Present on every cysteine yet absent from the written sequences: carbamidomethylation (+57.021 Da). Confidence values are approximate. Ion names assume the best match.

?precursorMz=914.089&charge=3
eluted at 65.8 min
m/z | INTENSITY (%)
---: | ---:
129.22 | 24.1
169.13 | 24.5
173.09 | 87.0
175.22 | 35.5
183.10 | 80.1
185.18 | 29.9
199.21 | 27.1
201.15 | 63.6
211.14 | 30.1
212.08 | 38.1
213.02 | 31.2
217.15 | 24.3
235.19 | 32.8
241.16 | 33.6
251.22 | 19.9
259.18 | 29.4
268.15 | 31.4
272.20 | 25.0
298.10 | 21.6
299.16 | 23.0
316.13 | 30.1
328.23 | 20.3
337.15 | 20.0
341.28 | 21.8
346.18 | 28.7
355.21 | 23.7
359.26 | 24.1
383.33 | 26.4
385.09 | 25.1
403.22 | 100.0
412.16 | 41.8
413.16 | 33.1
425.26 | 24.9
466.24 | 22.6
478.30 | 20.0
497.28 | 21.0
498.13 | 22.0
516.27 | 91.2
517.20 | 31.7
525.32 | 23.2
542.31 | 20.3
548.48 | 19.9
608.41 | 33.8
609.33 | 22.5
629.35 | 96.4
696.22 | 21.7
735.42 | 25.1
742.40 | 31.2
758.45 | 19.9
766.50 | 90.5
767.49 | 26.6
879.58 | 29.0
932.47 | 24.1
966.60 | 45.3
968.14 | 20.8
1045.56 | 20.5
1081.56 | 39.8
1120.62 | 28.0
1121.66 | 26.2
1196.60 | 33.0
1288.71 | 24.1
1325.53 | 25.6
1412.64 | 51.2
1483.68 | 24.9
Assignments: 175.22 (y(1)), 346.18 (y(4)), 403.22 (y(5)), 516.27 (y(6)), 629.35 (y(7)), 766.50 (y(8)), 879.58 (y(9)), 966.60 (y(10)), 1081.56 (y(11)), 1196.60 (y(12)), 1325.53 (y(13)), 1412.64 (y(14)), 1483.68 (y(15)), 742.40 (y(15)(2+)), 201.15 (b(2)), 316.13 (b(3)), 272.20 (y(3)-NH3), 328.23 (y(4)-H2O), 183.10 (b(2)-H2O), 298.10 (b(3)-H2O), 173.09 (a(2)), 517.20 (y(6) M+1), 767.49 (y(8) M+1)
Possible identities: {"SLDPLGSEEEAEASEDDSLHLLGGGGR": "secure"}
Modifications: none; Elemental formula: C112H178N32O48; Monoisotopic mass: 2739.2471 Da; Bond coverage: 15 of 26; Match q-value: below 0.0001; Protein: Periodic tryptophan protein 2 homolog (PWP2, Q15269); Organism: Homo sapiens; Residues the ladder does not order: S1-L2, P4-E12

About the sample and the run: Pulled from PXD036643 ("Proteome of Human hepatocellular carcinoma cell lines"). Origin (species): Homo sapiens. The sample: run type: fraction series; strain: HCCLM3; material: cultured cells; health: hepatocellular carcinoma; medium: DMEM with 10% fetal bovine serum; extract: whole-cell lysate tryptic peptides, high-pH reversed-phase fractionated; fraction: 1. The digest was prepared with trypsin. How were the spectra acquired? On Q Exactive HF, using HCD. The fragment scans are low resolution (about ±0.5 m/z).